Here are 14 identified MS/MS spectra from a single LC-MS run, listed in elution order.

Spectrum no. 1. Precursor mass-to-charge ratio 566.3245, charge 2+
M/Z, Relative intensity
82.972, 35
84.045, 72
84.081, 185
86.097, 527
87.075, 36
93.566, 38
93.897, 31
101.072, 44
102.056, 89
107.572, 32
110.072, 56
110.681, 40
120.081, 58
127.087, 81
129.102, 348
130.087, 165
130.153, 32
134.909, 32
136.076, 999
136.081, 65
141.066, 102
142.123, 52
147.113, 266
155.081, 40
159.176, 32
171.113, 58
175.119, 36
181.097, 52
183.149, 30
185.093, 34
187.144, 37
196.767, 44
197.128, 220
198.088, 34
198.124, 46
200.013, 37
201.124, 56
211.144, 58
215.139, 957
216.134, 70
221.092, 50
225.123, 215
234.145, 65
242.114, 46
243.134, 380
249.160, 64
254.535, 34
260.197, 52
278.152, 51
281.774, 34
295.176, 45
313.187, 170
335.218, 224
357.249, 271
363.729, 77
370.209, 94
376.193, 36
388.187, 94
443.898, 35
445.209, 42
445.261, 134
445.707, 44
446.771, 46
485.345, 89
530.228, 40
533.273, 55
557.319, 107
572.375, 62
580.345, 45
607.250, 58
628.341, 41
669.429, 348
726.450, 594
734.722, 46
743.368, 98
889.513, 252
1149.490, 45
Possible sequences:
1) ELYGPSKPLK 0.99
Modified residues: none | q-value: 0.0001
Annotated peaks: 136.076 [imm(Y)], 215.139 [a2], 726.450 [y7], 86.097 [imm(L/I)], 243.134 [b2], 669.429 [y6], 129.102 [y1-H2O], 357.249 [y3], 147.113 [y1], 889.513 [y8], 335.218 [y6++], 225.123 [b2-H2O], 84.081 [imm(K-NH3)], 313.187 [internal PSK], 130.087 [y1-NH3], 445.261 [y8++], 557.319 [precursor-H2O++], 388.187 [b3-H2O], 370.209 [internal GPSK], 102.056 [a1], 485.345 [y4], 127.087 [internal GP-CO], 363.729 [y7++], 84.045 [imm(E-H2O)], 216.134 [internal SK], 572.375 [y5], 211.144 [internal PL], 260.197 [y2], 221.092 [internal YG], 198.124 [internal SK-H2O], 242.114 [internal GPS], 295.176 [internal PSK-H2O], 445.209 [b4-H2O], 155.081 [internal GP], 185.093 [internal PS], 183.149 [internal PL-CO]

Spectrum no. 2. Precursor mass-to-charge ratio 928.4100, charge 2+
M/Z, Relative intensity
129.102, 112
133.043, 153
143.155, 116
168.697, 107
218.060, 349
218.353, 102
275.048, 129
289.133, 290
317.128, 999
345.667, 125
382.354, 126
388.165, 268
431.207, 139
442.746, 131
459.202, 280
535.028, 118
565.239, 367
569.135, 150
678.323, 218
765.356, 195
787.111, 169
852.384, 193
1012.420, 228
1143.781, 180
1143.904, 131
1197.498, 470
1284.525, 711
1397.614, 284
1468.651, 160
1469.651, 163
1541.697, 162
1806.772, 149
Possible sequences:
1) C[+57.0215]GVAALSGQC[+57.0215]SSLGGSC[+57.0215]GK 0.99
Modified residues: carbamidomethylation on C1, carbamidomethylation on C10 and carbamidomethylation on C17 | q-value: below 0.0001
Annotated peaks: 317.128 [b3], 1284.525 [y13], 1197.498 [y12], 565.239 [y6], 218.060 [b2], 289.133 [a3], 1397.614 [y14], 459.202 [b5], 388.165 [b4], 1012.420 [y10], 678.323 [y7], 765.356 [y8], 852.384 [y9], 1469.651 [y15 isotope], 1468.651 [y15], 133.043 [a1], 431.207 [a5], 129.102 [y1-H2O]

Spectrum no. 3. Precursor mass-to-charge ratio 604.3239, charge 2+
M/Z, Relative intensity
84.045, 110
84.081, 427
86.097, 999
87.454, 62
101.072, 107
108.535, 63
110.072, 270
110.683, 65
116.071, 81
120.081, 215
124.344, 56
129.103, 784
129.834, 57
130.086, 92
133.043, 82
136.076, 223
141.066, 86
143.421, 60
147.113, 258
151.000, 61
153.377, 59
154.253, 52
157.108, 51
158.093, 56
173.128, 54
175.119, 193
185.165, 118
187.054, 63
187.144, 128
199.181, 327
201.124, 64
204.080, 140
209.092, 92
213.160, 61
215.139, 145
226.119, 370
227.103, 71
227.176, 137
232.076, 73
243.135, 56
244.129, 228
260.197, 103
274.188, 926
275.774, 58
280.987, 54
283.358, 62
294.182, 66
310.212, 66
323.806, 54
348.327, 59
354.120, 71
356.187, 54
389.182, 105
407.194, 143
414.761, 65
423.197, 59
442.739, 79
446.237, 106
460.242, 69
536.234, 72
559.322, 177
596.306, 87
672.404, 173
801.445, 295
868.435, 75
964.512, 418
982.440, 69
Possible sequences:
1) DKYEIIGDVR 0.90
Modified residues: none | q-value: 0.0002
Annotated peaks: 86.097 [imm(L/I)], 274.188 [y2], 84.081 [imm(K-NH3)], 964.512 [y8], 226.119 [b2-H2O], 199.181 [internal II-CO], 801.445 [y7], 244.129 [b2], 136.076 [imm(Y)], 175.119 [y1], 559.322 [y5], 672.404 [y6], 215.139 [internal EI-CO], 407.194 [b3], 227.176 [internal II], 84.045 [imm(E-H2O)], 446.237 [y4], 389.182 [b3-H2O], 536.234 [b4], 227.103 [b2-NH3], 158.093 [y1-NH3], 243.135 [internal EI], 157.108 [y1-H2O]

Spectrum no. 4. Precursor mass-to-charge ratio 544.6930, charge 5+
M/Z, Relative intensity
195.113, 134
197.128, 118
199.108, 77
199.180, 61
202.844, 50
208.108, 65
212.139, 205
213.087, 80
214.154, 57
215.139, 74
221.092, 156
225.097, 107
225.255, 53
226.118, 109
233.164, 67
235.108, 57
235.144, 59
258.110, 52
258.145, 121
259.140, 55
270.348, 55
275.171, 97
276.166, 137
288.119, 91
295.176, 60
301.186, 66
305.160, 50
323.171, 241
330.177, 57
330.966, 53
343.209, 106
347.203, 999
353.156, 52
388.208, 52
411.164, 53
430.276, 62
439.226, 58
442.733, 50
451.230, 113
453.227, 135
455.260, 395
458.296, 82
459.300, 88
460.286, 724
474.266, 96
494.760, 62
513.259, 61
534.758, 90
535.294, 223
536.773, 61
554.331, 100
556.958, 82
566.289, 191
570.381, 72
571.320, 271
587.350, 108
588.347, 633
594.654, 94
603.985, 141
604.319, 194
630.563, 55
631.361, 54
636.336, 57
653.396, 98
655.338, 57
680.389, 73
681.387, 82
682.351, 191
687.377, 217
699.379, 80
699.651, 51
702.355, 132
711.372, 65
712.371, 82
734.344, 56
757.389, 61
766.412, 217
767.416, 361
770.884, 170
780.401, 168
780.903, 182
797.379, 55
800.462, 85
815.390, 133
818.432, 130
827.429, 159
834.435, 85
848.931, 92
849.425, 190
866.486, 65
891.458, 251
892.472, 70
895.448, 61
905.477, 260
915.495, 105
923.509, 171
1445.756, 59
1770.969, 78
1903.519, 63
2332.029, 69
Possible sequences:
1) GVGPDKDHVYLQLHHLPPQQLATR 0.90
Modified residues: none | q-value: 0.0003
Annotated peaks: 347.203 [y3], 460.286 [y4], 588.347 [y5], 571.320 [y5-NH3], 905.477 [b16++], 323.171 [internal PPQ], 604.319 [b16+++ isotope], 566.289 [b15+++], 780.903 [b14++ isotope], 780.401 [b14++], 603.985 [b16+++], 276.166 [y2], 453.227 [b9++], 451.230 [internal PPQQ], 848.931 [b15++], 534.758 [b10++], 699.379 [y6-NH3], 711.372 [b19+++], 636.336 [b17+++], 330.177 [y3-NH3], 259.140 [y2-NH3], 388.208 [internal LHH]

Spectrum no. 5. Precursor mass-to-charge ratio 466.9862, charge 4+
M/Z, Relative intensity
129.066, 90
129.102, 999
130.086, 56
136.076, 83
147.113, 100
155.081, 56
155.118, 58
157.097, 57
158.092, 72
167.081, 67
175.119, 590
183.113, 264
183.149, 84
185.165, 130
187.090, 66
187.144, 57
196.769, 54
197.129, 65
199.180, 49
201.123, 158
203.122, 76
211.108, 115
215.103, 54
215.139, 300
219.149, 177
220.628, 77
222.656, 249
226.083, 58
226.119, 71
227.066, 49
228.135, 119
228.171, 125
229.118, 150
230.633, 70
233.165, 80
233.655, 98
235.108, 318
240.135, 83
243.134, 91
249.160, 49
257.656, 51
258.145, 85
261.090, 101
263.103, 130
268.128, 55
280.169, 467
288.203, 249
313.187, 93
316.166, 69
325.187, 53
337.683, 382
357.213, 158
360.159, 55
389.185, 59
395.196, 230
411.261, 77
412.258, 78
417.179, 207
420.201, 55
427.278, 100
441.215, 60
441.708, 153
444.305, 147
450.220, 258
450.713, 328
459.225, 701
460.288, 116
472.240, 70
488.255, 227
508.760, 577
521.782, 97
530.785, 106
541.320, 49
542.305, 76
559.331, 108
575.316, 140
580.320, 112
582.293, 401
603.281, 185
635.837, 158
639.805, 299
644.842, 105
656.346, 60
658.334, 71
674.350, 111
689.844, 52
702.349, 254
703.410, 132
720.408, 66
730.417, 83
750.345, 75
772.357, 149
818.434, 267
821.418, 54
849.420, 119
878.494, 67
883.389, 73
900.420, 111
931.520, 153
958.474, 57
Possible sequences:
1) VKEMVDFVQDDDRLR 0.99
Modified residues: none | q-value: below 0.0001
Annotated peaks: 459.225 [y7++], 175.119 [y1], 508.760 [y8++], 280.169 [y4++], 582.293 [y9++], 337.683 [y5++], 450.713 [y7-NH3++], 235.108 [internal DF-CO], 639.805 [y10++], 450.220 [y7-H2O++], 702.349 [b6], 288.203 [y2], 222.656 [y3++], 395.196 [y6++], 488.255 [b4], 357.213 [b3], 772.357 [y6-NH3], 444.305 [y3], 263.103 [internal DF], 228.171 [b2], 849.420 [b7], 228.135 [internal VQ], 674.350 [a6], 900.420 [y7-NH3], 559.331 [y4], 261.090 [internal EM], 427.278 [y3-NH3], 258.145 [internal KE], 240.135 [internal KE-H2O], 542.305 [y4-NH3], 158.092 [y1-NH3], 656.346 [y5-H2O], 389.185 [internal KEM], 360.159 [internal EMV], 215.103 [internal VD], 821.418 [a7], 541.320 [y4-H2O]
Probably co-isolated: LEVELDKDTLAR, charge 3, m/z 467.93; its peaks: 243.134 [b2], 460.288 [y4], 575.316 [y5], 703.410 [y6], 818.434 [y7], 931.520 [y8]

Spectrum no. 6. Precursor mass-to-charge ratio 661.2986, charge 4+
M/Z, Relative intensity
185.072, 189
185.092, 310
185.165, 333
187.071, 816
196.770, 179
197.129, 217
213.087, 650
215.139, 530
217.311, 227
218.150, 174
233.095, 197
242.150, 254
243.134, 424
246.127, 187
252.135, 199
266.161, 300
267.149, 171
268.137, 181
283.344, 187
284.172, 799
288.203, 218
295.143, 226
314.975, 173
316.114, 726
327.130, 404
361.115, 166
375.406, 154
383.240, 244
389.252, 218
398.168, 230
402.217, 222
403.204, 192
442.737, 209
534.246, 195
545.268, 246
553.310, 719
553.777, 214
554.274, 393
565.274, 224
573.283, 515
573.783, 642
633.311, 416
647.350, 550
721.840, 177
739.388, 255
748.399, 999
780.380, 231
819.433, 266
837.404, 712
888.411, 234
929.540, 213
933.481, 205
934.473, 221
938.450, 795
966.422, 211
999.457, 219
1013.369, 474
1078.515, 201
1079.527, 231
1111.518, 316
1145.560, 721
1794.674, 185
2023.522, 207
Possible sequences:
1) ADEMYDKC[+57.0215]IELEPDNATTYVHK 0.90
Modified residues: carbamidomethylation on C8 | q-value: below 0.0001
Annotated peaks: 748.399 [y6], 187.071 [b2], 284.172 [y2], 316.114 [b3], 1145.560 [y10], 573.783 [y10++ isotope], 647.350 [y5], 573.283 [y10++], 1013.369 [b8], 327.130 [internal PDN], 266.161 [y2-H2O], 819.433 [y7], 383.240 [y3], 398.168 [internal PDNA], 402.217 [internal KC[+57.0215]I], 933.481 [y8]

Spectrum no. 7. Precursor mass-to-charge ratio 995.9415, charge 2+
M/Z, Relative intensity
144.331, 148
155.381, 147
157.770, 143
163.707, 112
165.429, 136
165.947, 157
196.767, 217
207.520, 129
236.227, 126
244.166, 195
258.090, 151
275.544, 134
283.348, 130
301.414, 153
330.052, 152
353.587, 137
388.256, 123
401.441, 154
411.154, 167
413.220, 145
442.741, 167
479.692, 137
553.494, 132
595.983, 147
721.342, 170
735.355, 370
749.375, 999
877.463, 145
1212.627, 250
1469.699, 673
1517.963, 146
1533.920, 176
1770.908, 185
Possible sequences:
1) YDDQPC[+57.0215]SFTKPFVC[+57.0215]AR 0.90
Modified residues: carbamidomethylation on C6 and carbamidomethylation on C14 | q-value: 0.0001
Annotated peaks: 749.375 [y6], 1469.699 [y12], 735.355 [y12++], 1212.627 [y10], 877.463 [y7]

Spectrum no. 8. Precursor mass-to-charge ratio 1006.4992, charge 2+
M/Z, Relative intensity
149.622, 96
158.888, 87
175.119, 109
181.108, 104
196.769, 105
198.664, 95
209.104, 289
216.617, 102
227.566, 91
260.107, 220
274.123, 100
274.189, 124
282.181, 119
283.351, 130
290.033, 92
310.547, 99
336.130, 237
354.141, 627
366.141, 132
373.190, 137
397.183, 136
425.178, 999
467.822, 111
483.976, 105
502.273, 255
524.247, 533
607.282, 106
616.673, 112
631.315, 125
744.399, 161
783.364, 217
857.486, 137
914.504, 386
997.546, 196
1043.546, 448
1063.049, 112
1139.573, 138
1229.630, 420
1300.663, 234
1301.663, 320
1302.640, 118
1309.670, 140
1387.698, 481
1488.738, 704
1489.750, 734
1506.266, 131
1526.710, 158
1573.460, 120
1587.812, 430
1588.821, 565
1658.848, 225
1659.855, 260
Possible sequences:
1) SEHAVTSAWEGLLEAGQAR 0.99
Modified residues: none | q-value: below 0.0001
Annotated peaks: 425.178 [b4], 1489.750 [y14 isotope], 1488.738 [y14], 354.141 [b3], 1588.821 [y15 isotope], 524.247 [b5], 1387.698 [y13], 1043.546 [y10], 1587.812 [y15], 1229.630 [y11], 914.504 [y9], 1301.663 [y12 isotope], 209.104 [internal HA], 1659.855 [y16 isotope], 502.273 [y5], 336.130 [b3-H2O], 1300.663 [y12], 1658.848 [y16], 783.364 [b8], 744.399 [y7], 857.486 [y8], 397.183 [a4], 631.315 [y6], 175.119 [y1], 607.282 [b6-H2O], 181.108 [internal HA-CO]

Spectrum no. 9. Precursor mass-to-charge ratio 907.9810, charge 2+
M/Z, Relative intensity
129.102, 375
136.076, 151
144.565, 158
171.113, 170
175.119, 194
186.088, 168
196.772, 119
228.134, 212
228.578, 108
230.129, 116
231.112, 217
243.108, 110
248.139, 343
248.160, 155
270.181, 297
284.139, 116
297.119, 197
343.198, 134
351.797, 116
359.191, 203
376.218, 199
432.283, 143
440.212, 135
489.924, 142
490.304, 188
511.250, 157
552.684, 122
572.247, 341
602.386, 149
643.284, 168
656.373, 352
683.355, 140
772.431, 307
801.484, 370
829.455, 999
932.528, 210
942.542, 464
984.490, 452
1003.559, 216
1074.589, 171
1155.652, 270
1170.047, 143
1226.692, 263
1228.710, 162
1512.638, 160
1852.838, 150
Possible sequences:
1) QFANQANVIGPWIQTK 0.90
Modified residues: none | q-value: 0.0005
Annotated peaks: 829.455 [y7], 942.542 [y8], 129.102 [y1-H2O], 248.139 [a2], 572.247 [b5-NH3], 772.431 [y6], 270.181 [internal VIG], 1155.652 [y10], 1226.692 [y11], 359.191 [y3-NH3], 376.218 [y3], 643.284 [b6-NH3], 248.160 [y2], 343.198 [internal IQT]

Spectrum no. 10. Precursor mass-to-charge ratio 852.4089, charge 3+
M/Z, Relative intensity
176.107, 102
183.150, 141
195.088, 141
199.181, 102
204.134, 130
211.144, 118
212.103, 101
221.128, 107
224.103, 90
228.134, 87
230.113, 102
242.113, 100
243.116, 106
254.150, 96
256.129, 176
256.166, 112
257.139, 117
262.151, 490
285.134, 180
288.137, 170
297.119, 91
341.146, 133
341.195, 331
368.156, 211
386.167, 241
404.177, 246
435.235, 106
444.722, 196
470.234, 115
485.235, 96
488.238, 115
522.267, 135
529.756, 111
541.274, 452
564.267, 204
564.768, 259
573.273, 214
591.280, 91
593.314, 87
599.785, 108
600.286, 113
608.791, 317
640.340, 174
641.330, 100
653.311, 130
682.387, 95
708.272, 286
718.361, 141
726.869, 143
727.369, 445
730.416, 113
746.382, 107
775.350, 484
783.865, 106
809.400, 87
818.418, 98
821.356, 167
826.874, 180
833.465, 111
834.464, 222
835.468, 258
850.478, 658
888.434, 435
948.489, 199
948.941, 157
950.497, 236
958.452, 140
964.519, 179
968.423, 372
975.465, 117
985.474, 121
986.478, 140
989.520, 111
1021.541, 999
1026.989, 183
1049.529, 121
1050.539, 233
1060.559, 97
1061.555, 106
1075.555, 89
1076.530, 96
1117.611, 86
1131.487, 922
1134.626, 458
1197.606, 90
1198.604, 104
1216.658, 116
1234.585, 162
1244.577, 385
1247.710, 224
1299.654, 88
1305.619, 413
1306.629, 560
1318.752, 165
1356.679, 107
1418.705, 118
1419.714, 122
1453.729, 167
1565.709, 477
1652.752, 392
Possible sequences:
1) SGSTAVGVMISPSHIYFINC[+57.0215]GDSR 0.99
Modified residues: carbamidomethylation on C20 | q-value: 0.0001
Annotated peaks: 1131.487 [y9], 262.151 [y2], 1565.709 [y13], 1652.752 [y14], 1244.577 [y10], 968.423 [y8], 708.272 [y6], 404.177 [b5], 386.167 [b5-H2O], 1026.989 [y18++], 826.874 [y14++], 288.137 [internal GVM], 821.356 [y7], 1234.585 [y23++], 948.941 [y16++], 256.166 [internal VGV], 435.235 [internal PSHI], 641.330 [b8-H2O], 1076.530 [y19++], 485.235 [b6-H2O], 228.134 [internal AVG]
Probably co-isolated: HFATFGNLSTSAAILGNPLVAEHGK, charge 3, m/z 851.45; its peaks: 204.134 [y2], 285.134 [b2], 341.195 [y3], 470.234 [y4], 541.274 [y5], 640.340 [y6], 775.350 [b7], 850.478 [y8], 888.434 [b8], 964.519 [y9], 975.465 [b9], 1021.541 [y10], 1134.626 [y11], 1247.710 [y12], 1305.619 [b13], 1318.752 [y13], 1418.705 [b14]

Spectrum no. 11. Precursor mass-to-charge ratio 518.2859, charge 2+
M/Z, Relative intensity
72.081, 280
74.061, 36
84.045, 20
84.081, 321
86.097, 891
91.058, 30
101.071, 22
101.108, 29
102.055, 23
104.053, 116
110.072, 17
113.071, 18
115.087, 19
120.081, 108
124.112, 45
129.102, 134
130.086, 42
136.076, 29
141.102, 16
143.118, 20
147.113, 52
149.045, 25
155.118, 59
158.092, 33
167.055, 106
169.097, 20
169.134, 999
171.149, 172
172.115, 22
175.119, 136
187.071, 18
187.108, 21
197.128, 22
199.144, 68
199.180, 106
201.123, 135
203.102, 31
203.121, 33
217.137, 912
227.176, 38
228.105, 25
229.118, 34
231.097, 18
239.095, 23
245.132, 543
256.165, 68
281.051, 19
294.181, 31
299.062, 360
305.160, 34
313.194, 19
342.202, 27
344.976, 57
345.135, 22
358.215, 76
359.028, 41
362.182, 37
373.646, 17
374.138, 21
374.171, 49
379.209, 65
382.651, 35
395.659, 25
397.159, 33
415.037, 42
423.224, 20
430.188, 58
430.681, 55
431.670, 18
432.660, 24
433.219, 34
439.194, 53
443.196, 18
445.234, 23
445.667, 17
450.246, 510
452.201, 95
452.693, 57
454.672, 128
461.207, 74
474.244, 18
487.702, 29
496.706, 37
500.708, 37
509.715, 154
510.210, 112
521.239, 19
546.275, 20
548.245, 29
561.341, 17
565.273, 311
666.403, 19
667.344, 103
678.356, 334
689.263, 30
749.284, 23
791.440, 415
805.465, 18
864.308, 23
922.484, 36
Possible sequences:
1) LMLLDAGFR 0.99
Modified residues: none | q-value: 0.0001
Annotated peaks: 217.137 [a2], 86.097 [imm(L/I)], 245.132 [b2], 450.246 [y4], 791.440 [y7], 678.356 [y6], 565.273 [y5], 175.119 [y1], 201.123 [internal LD-CO], 104.053 [imm(M)], 120.081 [imm(F)], 199.180 [internal LL-CO], 358.215 [b3], 379.209 [y3], 227.176 [internal LL], 362.182 [y3-NH3], 922.484 [y8], 229.118 [internal LD], 305.160 [y2-NH3], 433.219 [y4-NH3], 158.092 [y1-NH3], 548.245 [y5-NH3], 342.202 [internal LLD], 187.071 [internal DA]

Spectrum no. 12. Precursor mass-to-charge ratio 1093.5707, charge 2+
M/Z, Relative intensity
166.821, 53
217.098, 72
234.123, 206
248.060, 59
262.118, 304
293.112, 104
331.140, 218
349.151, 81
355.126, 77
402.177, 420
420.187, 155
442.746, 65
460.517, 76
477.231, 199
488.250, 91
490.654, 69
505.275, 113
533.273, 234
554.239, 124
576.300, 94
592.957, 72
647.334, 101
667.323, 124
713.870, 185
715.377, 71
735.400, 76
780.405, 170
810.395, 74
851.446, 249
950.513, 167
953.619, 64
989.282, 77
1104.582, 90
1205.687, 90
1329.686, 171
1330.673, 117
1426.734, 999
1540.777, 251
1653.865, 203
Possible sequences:
1) NFSAIINPPQAC[+57.0215]ILAVGGSEK 0.99
Modified residues: carbamidomethylation on C12 | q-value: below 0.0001
Annotated peaks: 1426.734 [b13], 402.177 [b4-H2O], 262.118 [b2], 1540.777 [y15], 533.273 [b5], 331.140 [b3-H2O], 234.123 [a2], 1653.865 [y16], 477.231 [y5], 713.870 [y14++], 1329.686 [y13], 420.187 [b4], 667.323 [internal PPQAC[+57.0215]I], 554.239 [internal PPQAC[+57.0215]], 505.275 [a5], 647.334 [y7], 576.300 [y6], 1104.582 [y11], 349.151 [b3]

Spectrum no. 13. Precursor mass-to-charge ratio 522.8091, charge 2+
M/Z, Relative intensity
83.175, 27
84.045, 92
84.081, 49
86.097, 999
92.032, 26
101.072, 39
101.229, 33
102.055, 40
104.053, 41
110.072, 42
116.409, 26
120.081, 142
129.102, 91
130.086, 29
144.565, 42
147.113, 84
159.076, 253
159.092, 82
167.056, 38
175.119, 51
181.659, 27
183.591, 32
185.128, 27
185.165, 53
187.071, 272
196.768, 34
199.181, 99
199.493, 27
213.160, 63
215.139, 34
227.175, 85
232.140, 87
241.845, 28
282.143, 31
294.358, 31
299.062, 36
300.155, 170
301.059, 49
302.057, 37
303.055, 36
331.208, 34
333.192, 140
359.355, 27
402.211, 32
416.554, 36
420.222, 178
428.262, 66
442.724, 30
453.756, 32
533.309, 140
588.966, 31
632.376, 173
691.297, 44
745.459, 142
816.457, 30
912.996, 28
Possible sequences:
1) DALLVLSWK 0.99
Modified residues: none | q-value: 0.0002
Annotated peaks: 86.097 [imm(L/I)], 187.071 [b2], 159.076 [a2], 420.222 [y3], 632.376 [y5], 300.155 [b3], 745.459 [y6], 333.192 [y2], 533.309 [y4], 199.181 [internal LL-CO], 129.102 [y1-H2O], 227.175 [internal LL], 147.113 [y1], 159.092 [imm(W)], 213.160 [internal LV], 185.165 [internal LV-CO], 84.081 [imm(K-NH3)], 402.211 [y3-H2O], 282.143 [b3-H2O], 130.086 [y1-NH3], 185.128 [internal AL]

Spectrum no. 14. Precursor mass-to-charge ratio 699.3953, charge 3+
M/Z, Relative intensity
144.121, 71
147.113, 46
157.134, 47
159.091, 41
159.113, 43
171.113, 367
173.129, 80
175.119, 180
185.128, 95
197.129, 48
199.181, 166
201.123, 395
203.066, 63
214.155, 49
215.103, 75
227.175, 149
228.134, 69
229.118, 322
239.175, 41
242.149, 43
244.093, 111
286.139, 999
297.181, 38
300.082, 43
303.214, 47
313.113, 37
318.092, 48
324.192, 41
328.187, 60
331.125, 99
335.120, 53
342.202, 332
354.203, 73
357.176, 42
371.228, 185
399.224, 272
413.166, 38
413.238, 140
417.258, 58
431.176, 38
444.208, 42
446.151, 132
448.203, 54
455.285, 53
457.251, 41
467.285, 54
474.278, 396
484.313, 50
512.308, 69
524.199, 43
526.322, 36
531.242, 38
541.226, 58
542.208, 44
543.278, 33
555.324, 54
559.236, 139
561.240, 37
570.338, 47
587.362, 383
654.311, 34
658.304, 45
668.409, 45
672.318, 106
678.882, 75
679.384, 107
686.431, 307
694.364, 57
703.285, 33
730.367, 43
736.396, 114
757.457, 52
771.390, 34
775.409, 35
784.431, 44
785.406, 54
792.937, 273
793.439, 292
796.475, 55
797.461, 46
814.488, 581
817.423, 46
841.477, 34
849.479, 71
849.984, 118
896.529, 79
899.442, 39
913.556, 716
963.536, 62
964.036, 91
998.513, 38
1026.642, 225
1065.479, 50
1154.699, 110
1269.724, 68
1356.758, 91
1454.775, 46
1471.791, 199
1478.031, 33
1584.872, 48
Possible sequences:
1) AVDLLLDSDQIVQVLGNKR 0.99
Modified residues: none | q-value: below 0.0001
Annotated peaks: 286.139 [b3], 913.556 [y8], 814.488 [y7], 474.278 [y4], 201.123 [internal DL-CO], 587.362 [y5], 171.113 [b2], 342.202 [internal DLL], 229.118 [internal DL], 686.431 [y6], 793.439 [y14++ isotope], 792.937 [y14++], 399.224 [b4], 1026.642 [y9], 1471.791 [y13], 371.228 [a4], 175.119 [y1], 199.181 [internal LL-CO], 227.175 [internal LL], 446.151 [internal DSDQ], 849.984 [y15++ isotope], 736.396 [y13++], 244.093 [internal DQ], 1154.699 [y10], 679.384 [y12++ isotope], 331.125 [internal SDQ], 1356.758 [y12], 964.036 [y17++ isotope], 896.529 [y8-NH3], 215.103 [internal VD], 678.882 [y12++], 849.479 [y15++], 512.308 [b5], 228.134 [internal VQ], 1269.724 [y11], 203.066 [internal DS], 963.536 [y17++], 328.187 [internal VDL], 417.258 [y3], 455.285 [internal DLLL], 484.313 [a5], 214.155 [internal QI-CO], 1584.872 [y14], 318.092 [internal DSD], 303.214 [y2], 570.338 [y5-NH3], 797.461 [y7-NH3], 784.431 [y14-NH3++], 300.082 [internal DSD-H2O], 242.149 [internal QI], 444.208 [internal SDQI], 357.176 [internal DQI], 457.251 [y4-NH3], 431.176 [internal LDSD], 313.113 [internal SDQ-H2O]

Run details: Sample organism: Dicentrarchus labrax. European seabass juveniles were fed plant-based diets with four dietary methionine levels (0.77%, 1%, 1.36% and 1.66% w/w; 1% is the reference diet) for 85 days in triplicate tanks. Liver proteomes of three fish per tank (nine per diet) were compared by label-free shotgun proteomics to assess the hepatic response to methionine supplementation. Sample conditions: material: liver; time: 85 days of feeding. Cleavage enzyme: trypsin. The measurements were made on Q Exactive.